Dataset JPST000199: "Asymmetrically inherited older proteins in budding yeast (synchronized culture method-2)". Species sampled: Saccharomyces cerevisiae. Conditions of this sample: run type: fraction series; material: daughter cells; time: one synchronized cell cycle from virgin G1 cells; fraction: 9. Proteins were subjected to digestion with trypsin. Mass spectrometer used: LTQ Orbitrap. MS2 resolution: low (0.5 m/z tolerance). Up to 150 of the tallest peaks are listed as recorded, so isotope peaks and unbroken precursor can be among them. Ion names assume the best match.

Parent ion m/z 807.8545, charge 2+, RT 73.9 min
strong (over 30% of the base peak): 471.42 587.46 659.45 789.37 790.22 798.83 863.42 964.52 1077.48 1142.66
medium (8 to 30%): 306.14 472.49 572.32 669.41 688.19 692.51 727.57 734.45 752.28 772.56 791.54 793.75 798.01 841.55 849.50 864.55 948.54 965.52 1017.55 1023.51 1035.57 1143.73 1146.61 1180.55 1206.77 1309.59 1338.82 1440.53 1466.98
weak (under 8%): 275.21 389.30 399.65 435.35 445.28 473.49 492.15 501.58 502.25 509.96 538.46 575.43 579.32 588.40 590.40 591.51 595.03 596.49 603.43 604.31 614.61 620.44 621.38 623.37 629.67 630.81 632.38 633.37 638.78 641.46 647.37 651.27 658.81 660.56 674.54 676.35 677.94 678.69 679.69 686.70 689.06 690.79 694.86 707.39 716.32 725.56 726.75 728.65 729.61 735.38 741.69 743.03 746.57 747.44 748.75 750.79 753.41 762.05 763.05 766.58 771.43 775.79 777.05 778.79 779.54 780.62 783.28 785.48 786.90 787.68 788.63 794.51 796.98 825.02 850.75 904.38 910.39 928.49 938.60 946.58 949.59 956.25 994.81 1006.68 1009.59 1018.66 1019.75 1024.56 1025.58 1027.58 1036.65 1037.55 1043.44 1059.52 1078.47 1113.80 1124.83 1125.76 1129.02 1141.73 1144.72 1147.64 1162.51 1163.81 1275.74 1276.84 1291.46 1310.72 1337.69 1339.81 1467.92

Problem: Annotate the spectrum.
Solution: 306.14 (y2), 435.35 (y3), 572.32 (y4), 623.37 (a6), 633.37 (b6-H2O), 651.27 (b6), 659.45 (y5), 660.56 (y5 iso1), 669.41 (y11(2+)), 734.45 (b7-H2O), 735.38 (b7-H2O iso1), 752.28 (b7), 753.41 (b7 iso1), 789.37 (y6-NH3), 791.54 (b8-H2O), 798.83 (prec-H2O(2+)), 863.42 (y7), 864.55 (y7 iso1), 964.52 (y8), 965.52 (y8 iso1), 1043.44 (b10), 1059.52 (y9-H2O), 1077.48 (y9), 1078.47 (y9 iso1), 1162.51 (b11-H2O), 1180.55 (b11), 1206.77 (y10), 1309.59 (b12), 1310.72 (b12 iso1), 1337.69 (y11), 1440.53 (b13)

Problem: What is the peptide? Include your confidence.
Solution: GGYMELTGFSHEMR
Reliability: 99%

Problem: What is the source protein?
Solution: Alanine aminotransferase, mitochondrial (ALT1, P52893), residues 422 to 435.

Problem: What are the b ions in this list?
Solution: b6, b7, b10, b11, b12 and b13.

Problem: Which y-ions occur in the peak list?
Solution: y2, y3, y4, y5, y7, y8, y9, y10 and y11.